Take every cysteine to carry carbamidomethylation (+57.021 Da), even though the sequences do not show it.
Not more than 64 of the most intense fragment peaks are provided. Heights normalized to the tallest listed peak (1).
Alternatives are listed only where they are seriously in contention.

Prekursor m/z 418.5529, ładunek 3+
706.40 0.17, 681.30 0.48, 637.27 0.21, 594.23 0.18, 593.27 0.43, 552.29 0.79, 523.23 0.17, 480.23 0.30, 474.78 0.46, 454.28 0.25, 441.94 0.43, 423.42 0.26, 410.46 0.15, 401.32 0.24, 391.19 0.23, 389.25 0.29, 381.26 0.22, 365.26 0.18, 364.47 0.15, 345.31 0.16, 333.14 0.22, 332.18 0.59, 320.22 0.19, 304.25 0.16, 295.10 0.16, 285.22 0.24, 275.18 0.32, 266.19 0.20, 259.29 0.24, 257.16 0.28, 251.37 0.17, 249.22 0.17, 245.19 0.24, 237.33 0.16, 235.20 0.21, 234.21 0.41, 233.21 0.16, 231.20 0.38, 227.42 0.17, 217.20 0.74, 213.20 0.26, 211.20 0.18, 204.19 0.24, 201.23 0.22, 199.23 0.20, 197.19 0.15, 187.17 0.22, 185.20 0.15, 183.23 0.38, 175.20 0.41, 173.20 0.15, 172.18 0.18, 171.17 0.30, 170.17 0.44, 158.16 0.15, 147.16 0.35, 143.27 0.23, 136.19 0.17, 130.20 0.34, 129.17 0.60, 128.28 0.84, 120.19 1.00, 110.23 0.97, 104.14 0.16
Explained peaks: 147.16 = y1, 234.21 = y2, 381.26 = y3, 441.94 = y7^2, 637.27 = b5, 231.20 = a2, 110.23 = imm(H), 120.19 = imm(F)
Match: [Gln->pyro-Glu]-QFIHQVHFSK
Chance of being right: 0.98
Mods: cyclisation to pyroglutamate on the N-terminus
Formula: C60H84N16O14
Calculated mass: 1252.6353 Da
Mass error: +1.3 ppm
Explained intensity: 20%
Bonds covered: 5 of 9
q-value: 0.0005

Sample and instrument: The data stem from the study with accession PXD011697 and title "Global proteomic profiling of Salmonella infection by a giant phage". Source species: Salmonella phage SPN3US. The sample: material: cells; medium: M9CA medium with glucose. Proteins were proteolysed with trypsin. The mass spectrometer used for acquisition was Orbitrap Fusion Lumos. MS2 resolution: low (0.5 m/z tolerance).